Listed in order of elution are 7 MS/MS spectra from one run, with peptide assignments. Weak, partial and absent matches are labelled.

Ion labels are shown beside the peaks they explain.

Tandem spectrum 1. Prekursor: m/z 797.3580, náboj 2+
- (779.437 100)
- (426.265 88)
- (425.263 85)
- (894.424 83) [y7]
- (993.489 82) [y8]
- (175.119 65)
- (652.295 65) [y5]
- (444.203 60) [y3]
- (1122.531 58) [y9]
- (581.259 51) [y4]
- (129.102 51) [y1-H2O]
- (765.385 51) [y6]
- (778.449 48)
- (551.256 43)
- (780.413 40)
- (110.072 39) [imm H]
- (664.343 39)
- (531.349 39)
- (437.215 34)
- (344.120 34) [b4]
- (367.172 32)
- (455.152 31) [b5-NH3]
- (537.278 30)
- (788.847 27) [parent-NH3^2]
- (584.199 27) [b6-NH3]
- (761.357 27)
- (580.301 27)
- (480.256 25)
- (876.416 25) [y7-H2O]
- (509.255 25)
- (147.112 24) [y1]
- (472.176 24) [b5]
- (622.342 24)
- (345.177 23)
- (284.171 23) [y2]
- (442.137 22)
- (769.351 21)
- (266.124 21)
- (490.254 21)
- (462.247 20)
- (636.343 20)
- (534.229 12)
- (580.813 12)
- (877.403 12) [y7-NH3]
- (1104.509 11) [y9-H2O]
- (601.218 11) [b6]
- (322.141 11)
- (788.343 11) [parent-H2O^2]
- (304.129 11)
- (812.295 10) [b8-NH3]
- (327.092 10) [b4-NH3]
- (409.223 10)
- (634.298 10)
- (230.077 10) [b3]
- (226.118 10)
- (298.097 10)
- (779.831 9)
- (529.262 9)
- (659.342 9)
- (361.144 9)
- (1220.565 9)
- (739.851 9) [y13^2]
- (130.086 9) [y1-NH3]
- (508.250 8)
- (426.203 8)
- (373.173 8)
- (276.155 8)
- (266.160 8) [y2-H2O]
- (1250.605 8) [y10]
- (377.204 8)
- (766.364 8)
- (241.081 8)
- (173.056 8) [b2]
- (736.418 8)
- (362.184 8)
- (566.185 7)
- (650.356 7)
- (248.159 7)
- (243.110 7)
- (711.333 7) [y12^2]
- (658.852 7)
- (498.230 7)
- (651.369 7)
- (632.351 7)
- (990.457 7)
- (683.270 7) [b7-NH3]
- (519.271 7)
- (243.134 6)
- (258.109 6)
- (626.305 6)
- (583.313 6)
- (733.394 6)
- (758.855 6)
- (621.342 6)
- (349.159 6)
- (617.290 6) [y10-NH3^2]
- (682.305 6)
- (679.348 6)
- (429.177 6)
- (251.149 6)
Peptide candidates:
  N[Deamidated]GGNQEVEIAHC[Carbamidomethyl]HK, probability 98%

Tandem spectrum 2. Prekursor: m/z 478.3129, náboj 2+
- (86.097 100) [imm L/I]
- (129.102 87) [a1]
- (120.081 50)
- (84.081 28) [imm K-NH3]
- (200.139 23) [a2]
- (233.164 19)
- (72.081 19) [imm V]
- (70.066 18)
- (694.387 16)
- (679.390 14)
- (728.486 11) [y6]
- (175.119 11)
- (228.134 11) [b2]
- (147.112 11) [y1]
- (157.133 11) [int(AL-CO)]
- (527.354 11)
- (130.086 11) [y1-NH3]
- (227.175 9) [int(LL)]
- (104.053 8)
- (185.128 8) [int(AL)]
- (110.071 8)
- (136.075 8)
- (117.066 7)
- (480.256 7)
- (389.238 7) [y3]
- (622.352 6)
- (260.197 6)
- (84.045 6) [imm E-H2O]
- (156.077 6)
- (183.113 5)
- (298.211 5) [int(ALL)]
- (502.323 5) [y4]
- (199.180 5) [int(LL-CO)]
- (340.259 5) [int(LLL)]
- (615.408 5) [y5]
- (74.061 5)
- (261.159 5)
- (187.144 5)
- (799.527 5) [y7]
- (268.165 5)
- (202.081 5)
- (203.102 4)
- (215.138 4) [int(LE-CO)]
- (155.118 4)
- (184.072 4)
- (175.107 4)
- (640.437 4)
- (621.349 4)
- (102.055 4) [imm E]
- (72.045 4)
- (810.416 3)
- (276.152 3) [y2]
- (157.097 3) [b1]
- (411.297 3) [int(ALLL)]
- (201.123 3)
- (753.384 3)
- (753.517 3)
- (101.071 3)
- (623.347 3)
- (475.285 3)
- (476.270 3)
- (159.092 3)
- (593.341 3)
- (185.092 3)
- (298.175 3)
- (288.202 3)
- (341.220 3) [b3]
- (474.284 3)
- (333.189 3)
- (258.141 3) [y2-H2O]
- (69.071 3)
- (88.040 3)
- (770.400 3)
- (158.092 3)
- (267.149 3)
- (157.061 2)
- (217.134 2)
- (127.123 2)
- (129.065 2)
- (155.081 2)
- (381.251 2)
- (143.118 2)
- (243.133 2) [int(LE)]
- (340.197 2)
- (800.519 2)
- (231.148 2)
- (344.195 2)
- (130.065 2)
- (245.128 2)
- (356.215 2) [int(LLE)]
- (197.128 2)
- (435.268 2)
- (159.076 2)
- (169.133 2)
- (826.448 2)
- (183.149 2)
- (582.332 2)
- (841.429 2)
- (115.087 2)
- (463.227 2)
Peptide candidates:
  [Carbamidomethyl]-VALLLLEK, probability 75%

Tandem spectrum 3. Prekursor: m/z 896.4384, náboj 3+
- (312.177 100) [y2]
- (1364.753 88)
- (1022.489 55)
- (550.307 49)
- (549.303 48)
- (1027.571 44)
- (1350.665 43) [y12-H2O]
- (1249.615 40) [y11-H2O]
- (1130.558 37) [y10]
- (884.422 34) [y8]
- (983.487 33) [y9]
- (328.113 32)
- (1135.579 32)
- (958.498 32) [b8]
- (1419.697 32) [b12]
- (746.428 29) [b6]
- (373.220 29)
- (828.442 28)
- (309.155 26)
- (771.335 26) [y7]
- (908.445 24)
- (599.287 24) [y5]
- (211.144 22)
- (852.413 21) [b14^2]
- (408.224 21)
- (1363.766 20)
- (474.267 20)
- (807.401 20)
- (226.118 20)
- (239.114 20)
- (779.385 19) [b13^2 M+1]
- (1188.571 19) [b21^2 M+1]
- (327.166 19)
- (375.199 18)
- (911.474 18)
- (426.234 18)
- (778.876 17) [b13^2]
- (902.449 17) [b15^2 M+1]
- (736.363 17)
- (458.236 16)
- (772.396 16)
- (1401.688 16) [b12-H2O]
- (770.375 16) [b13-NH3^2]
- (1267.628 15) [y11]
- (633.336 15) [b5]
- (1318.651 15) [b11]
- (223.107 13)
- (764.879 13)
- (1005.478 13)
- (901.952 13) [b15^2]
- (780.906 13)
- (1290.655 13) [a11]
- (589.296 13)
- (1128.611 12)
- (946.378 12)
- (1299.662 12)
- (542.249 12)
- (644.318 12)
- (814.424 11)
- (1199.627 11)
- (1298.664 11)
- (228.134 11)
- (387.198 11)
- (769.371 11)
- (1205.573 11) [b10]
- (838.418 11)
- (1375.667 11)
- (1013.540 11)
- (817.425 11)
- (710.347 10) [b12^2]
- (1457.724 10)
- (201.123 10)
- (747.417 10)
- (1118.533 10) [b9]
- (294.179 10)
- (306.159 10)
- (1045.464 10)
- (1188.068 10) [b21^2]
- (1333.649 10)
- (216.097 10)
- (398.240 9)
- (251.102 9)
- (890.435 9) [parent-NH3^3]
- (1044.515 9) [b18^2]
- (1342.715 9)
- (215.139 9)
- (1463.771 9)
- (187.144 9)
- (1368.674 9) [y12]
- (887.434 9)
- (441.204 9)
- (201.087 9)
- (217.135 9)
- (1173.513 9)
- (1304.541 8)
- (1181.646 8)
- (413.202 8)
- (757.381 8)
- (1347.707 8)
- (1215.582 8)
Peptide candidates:
  RFTVELPDC[Carbamidomethyl]SLTHFVLGDATDHR with an M+1 precursor, probability 99%

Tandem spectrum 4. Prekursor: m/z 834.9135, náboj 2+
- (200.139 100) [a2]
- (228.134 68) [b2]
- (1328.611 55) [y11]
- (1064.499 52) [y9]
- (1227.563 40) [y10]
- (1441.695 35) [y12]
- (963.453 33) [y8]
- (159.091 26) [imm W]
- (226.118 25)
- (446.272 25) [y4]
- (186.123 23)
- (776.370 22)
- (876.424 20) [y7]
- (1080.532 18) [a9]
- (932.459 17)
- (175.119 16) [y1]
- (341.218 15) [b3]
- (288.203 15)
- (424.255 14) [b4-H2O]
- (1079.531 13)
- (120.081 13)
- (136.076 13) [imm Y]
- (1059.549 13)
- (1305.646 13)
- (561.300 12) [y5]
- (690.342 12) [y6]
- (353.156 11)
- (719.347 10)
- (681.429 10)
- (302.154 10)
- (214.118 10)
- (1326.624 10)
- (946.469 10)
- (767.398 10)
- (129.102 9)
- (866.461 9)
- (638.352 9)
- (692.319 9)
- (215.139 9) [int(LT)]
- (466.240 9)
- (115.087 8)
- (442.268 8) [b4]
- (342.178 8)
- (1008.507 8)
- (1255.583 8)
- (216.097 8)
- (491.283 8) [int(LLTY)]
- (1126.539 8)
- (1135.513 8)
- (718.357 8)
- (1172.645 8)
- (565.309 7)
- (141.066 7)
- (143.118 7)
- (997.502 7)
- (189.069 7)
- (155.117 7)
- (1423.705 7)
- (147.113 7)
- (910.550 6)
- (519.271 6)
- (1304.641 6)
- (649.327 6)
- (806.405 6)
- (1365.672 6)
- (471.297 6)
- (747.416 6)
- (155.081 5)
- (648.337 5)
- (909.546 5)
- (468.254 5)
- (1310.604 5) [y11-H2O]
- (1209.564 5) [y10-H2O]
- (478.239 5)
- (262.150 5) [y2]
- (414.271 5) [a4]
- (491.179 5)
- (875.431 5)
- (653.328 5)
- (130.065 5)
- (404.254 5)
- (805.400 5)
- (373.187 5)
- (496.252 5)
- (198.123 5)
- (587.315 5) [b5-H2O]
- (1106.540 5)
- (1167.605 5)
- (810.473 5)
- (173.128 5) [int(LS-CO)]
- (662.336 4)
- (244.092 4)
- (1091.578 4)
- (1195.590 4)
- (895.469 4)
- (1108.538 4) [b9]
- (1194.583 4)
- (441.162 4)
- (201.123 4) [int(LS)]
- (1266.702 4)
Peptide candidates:
  [Carbamidomethyl]-GLLTYTSWEDALSR, probability 70%

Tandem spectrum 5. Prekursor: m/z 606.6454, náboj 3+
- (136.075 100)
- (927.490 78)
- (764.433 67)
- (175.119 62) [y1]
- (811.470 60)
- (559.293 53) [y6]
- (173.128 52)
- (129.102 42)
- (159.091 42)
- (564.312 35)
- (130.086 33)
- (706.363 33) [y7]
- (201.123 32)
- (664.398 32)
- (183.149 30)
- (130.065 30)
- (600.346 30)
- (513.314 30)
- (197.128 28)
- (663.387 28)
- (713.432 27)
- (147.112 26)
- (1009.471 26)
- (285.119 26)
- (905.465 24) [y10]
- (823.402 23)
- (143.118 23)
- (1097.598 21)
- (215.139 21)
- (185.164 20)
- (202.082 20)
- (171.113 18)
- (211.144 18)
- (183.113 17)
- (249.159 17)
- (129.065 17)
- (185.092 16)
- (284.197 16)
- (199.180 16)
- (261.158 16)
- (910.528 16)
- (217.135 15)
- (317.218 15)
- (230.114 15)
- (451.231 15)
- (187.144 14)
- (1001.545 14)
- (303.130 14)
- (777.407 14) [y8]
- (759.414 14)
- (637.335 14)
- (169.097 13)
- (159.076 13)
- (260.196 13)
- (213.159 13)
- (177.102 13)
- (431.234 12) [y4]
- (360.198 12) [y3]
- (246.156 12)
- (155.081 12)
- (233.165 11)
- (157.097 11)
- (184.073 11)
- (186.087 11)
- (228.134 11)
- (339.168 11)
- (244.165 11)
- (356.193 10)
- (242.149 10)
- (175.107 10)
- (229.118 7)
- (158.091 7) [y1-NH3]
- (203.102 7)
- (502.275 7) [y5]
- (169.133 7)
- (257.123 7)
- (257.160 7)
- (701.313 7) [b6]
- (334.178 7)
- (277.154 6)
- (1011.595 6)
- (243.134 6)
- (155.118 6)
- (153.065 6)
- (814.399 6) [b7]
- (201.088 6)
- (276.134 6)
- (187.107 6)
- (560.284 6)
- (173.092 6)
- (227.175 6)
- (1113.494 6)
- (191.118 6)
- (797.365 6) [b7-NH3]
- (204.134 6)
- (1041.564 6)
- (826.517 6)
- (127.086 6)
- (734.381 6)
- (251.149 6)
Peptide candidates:
  ENTLN[Deamidated]QLVGAAFGAAGQR, probability 40%
  EN[Deamidated]TLNQLVGAAFGAAGQR, probability 35%
  ENTLNQ[Deamidated]LVGAAFGAAGQR, probability 10%
Too few site-determining ions to place the modification firmly.

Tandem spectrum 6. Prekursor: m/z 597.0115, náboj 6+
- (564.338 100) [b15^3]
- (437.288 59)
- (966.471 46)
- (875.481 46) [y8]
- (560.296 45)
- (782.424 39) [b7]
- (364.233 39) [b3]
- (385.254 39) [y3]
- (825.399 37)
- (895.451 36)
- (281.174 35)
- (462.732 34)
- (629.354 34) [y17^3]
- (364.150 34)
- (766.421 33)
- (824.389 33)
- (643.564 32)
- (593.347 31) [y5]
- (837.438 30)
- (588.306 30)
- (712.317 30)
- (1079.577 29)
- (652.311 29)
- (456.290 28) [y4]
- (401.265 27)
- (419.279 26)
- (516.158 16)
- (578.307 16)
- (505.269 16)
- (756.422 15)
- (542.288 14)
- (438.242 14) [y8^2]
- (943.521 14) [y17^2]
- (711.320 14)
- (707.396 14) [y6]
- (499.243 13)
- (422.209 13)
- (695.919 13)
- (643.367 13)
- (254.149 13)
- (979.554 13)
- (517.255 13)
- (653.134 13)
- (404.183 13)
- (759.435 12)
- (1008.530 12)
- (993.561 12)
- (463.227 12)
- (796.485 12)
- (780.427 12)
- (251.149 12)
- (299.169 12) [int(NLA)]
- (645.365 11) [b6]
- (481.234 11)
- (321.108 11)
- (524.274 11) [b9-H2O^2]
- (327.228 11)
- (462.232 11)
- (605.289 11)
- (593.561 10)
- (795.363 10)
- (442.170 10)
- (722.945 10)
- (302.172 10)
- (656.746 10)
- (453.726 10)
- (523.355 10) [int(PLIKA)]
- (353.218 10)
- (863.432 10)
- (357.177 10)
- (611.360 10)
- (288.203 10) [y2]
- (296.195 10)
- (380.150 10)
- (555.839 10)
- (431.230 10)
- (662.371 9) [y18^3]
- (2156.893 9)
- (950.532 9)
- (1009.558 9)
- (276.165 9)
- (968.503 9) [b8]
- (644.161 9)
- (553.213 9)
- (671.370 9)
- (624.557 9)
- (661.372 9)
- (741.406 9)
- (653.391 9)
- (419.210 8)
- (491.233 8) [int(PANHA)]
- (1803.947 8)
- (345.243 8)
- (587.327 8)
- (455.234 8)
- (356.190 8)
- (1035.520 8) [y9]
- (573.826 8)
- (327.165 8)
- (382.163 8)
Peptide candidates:
  LLHPPSHWPLIKATVGLIRNLALC[Carbamidomethyl]PANHAPLR with an M+1 precursor, probability 85%

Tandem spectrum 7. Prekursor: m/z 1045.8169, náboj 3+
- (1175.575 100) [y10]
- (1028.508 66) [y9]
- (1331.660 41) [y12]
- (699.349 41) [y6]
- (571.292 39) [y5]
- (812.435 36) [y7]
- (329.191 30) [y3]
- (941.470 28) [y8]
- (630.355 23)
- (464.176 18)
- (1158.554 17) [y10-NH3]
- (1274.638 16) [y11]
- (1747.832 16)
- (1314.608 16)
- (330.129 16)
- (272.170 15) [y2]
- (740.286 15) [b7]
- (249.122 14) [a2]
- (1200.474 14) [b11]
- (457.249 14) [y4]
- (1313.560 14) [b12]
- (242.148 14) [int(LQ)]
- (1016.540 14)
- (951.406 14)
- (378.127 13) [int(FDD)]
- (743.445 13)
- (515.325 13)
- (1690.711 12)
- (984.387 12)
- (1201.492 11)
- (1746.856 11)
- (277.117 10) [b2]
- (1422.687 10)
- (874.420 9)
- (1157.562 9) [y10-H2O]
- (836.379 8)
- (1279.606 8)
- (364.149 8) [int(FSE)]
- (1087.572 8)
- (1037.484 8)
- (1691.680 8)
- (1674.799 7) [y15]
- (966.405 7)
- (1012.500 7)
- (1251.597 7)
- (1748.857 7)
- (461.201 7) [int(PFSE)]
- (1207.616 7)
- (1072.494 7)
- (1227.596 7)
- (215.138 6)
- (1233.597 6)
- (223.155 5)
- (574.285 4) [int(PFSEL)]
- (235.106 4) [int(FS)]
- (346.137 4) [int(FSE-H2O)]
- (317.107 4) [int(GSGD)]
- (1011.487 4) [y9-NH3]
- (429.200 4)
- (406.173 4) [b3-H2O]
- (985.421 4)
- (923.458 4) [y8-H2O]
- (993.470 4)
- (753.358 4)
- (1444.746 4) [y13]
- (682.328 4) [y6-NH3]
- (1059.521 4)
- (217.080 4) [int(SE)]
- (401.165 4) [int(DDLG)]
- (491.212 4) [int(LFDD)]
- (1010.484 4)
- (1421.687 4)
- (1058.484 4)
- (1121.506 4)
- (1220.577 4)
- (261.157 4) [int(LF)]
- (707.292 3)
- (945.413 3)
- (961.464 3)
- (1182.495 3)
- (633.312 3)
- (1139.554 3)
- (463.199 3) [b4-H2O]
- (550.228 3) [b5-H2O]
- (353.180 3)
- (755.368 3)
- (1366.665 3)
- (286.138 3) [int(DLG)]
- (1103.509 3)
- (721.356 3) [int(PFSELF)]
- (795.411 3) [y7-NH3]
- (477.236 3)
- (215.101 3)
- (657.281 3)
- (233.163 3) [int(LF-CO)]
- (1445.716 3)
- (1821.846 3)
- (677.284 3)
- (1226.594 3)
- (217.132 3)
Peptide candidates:
  EFFGSGDPFSELFDDLGVFSELQNQGPR with an M+1 precursor, probability 99%

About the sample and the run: Species sampled: Mus musculus. Sample details: genotype: wild type. Cleaved with trypsin. Instrument and fragmentation method: Q Exactive Plus, HCD.